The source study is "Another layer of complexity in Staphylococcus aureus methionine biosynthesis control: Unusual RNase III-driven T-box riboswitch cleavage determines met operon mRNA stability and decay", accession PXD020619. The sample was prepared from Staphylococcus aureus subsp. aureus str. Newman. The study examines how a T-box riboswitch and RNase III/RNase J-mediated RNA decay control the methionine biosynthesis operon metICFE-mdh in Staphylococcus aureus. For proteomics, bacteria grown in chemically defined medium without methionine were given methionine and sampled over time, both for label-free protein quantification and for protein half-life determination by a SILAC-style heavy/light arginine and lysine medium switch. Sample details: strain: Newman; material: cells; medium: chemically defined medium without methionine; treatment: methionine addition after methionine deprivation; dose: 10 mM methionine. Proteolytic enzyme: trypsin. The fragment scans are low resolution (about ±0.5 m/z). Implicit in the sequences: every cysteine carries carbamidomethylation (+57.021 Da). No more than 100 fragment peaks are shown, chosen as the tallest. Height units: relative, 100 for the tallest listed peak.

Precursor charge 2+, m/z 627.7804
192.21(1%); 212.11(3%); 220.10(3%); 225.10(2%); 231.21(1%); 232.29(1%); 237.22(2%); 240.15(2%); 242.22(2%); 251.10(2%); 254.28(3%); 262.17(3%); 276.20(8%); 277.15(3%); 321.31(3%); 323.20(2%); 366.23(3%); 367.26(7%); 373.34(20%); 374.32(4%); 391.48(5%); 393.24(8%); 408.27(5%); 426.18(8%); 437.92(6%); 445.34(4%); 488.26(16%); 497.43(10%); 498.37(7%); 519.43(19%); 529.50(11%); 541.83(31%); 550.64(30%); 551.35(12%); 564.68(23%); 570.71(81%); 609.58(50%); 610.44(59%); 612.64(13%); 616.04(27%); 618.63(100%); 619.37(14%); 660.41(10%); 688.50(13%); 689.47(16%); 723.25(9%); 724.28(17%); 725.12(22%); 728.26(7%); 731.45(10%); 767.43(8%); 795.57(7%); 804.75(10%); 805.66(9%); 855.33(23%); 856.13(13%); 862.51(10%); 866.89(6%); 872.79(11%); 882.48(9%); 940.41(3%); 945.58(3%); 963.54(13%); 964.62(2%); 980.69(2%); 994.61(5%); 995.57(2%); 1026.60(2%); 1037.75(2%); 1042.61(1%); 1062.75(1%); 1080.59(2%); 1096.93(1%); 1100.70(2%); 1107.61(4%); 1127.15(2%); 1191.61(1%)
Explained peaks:
276.20 → y2
373.34 → y3
488.26 → y4
660.41 → y6
731.45 → y7
366.23 → y7^2+
862.51 → y8
963.54 → y9
1100.70 → y10
550.64 → y10^2+
393.24 → b4
767.43 → b8
882.48 → b9
1080.59 → b11
945.58 → y9-18
541.83 → y10-18^2+
618.63 → prec-18^2+
374.32 → y3 isotope
964.62 → y9 isotope
Rank 1: GPHTMAGDDPTR
Probability correct: 99%
PTMs: none
Theoretical neutral mass: 1253.5459 Da
Precursor mass error: +0.3 ppm
Intensity explained: 33%
From protein: Pyruvate dehydrogenase E1 component subunit alpha (pdhA, P60089)
Position in protein: 271-282
Protein's organism: Staphylococcus aureus
Neutral mass: 1253.546 Da
Residues the ladder does not order: G1-P2, G7-D8